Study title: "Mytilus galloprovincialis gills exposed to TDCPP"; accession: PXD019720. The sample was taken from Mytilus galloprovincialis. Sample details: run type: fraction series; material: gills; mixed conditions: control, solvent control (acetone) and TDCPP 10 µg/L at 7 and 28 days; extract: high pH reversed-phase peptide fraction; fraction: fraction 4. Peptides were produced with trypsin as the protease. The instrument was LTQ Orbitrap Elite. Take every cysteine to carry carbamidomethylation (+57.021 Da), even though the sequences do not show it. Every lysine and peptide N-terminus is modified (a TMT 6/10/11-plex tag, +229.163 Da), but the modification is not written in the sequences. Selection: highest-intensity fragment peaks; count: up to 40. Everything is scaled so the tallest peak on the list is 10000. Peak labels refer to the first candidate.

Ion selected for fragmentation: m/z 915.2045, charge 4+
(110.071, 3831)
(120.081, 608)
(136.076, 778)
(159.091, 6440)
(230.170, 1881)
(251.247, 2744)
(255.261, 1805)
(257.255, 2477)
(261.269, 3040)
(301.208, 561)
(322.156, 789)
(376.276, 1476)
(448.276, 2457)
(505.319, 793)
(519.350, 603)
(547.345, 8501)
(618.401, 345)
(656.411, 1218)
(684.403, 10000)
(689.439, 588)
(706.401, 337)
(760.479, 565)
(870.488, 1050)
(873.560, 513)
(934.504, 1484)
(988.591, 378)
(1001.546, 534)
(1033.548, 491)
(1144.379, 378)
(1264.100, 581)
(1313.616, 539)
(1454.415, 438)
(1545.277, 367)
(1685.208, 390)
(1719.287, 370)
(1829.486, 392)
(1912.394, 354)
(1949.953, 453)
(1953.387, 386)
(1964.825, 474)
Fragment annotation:
immonium H 110.07
immonium F 120.08
immonium Y 136.08
immonium W 159.09
intact tag 230.17
b1 301.21
y1 376.28
b2 448.28
y2 505.32
a3 519.35
b3 547.35
y3 618.40
a4 656.41
b4 684.40
y4 689.44
y5 760.48
b5 870.49
y6 873.56
y7 988.59
b6 1033.55
Top candidate: AFVHWYVGEGMEEGEFSEAREDLAALEK, 90%
Modified residues: only the fixed ones | Molecular formula: C159[13C]8H247N37[15N]2O51S | Theoretical neutral mass: 3656.7863 Da | Precursor mass error: +0.7 ppm | Explained intensity: 70% | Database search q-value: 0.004 | Precursor neutral mass: 3656.789 Da | Residues whose order the peaks leave open: V7-E21